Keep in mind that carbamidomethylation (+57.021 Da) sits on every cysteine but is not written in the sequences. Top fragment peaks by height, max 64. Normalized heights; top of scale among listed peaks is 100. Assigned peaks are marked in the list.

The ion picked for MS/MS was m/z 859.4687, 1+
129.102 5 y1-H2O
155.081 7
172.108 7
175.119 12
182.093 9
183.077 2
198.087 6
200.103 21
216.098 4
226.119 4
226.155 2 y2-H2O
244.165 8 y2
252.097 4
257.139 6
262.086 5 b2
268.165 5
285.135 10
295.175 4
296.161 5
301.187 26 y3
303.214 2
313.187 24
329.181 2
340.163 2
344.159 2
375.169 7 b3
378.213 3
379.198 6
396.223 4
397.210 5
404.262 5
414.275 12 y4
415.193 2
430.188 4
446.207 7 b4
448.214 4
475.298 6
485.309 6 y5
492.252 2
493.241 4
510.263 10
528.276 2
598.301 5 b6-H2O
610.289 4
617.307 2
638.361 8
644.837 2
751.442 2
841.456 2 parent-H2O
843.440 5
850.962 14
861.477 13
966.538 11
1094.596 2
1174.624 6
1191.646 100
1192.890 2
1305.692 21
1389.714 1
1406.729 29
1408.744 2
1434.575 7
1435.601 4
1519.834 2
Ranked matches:
- TCLALGPK (secure, 99%)
Modified residues: only the fixed ones; Elemental formula: C37H66N10O11S; Mass error: -2.2 ppm; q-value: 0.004; Protein's organism: Nematostella vectensis; Measured neutral mass: 858.461 Da; Residues whose order the peaks leave open: T1-C2, P7-K8

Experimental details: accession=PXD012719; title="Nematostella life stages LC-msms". The sample was prepared from Nematostella vectensis. Enzyme: trypsin. Data were collected on Q Exactive. Peaks come from MaxQuant's processed lists, in which most multiply charged fragments are given as 1+.